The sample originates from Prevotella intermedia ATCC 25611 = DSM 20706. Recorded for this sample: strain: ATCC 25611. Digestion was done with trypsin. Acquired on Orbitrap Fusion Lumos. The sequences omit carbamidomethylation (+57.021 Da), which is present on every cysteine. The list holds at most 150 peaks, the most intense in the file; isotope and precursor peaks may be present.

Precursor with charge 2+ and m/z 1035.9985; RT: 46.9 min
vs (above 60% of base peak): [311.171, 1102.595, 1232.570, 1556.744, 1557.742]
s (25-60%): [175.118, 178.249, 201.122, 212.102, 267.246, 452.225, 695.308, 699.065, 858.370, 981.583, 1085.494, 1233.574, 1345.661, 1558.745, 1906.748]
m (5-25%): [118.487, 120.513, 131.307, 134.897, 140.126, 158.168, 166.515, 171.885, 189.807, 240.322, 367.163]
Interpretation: EVATNPNIFQVYQDYNR, near certain
Molecular formula: C92H135N25O30; Explained intensity: 53%; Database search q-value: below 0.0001; Residues whose order the peaks leave open: E1-N5, P6-N7, Q10-V11, Q13-D14, Y15-N16
Fragment ions: [(1557.74, "y(12) iso1"), (1556.74, "y(12)"), (1232.57, "y(9)"), (1558.75, "y(12) iso2"), (1233.57, "y(9) iso1"), (858.37, "y(6)"), (695.31, "y(5)"), (212.10, "NP internal"), (1345.66, "y(10)"), (201.12, "a(2)"), (1085.49, "y(8)"), (452.23, "y(3)"), (175.12, "y(1)")]